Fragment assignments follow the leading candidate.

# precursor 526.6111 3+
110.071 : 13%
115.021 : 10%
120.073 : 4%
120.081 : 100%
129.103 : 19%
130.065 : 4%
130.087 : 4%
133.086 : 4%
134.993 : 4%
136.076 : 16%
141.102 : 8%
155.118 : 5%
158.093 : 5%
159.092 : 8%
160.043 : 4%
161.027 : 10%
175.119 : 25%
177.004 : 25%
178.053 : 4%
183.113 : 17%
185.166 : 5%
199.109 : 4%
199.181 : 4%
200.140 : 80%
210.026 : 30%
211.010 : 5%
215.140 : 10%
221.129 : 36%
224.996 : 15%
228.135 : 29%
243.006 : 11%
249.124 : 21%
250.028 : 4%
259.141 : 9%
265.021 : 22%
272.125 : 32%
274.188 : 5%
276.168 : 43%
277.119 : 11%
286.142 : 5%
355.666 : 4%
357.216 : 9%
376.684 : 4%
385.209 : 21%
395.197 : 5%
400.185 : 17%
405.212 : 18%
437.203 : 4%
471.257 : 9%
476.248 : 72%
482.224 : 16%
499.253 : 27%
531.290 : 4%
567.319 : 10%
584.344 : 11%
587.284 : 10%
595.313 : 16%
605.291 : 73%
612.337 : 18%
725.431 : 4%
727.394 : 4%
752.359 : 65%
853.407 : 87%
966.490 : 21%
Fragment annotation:
y1 +R: 175.12
y2 +T: 276.17
y3 +E: 405.21
y4 +A: 476.25
y5 +E: 605.29
y6 +F: 752.36
y6++: 376.68
y7 +T: 853.41
y8 +I: 966.49
b2 +NI: 228.14
b4 +GD: 400.19
b5 +V: 499.25
b6 +L: 612.34
y1-NH3: 158.09
y2-NH3: 259.14
y5-H2O: 587.28
y9-H2O++: 531.29
b5-NH3: 482.22
b6-NH3: 595.31
a2: 200.14
a5: 471.26
a6: 584.34
internal IT: 215.14
internal TF-CO: 221.13
internal TF: 249.12
internal GDV: 272.13
internal FE: 277.12
internal IGD: 286.14
internal IGDV: 385.21
F immonium: 120.08
Match: NIGDVLITFEAETR 99%
Elemental formula: C69H112N18O24 | Mass error: +1.1 ppm | Intensity explained: 75% | Bond coverage: 11 of 13

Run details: Digest: trypsin. Spectra were acquired on Q Exactive.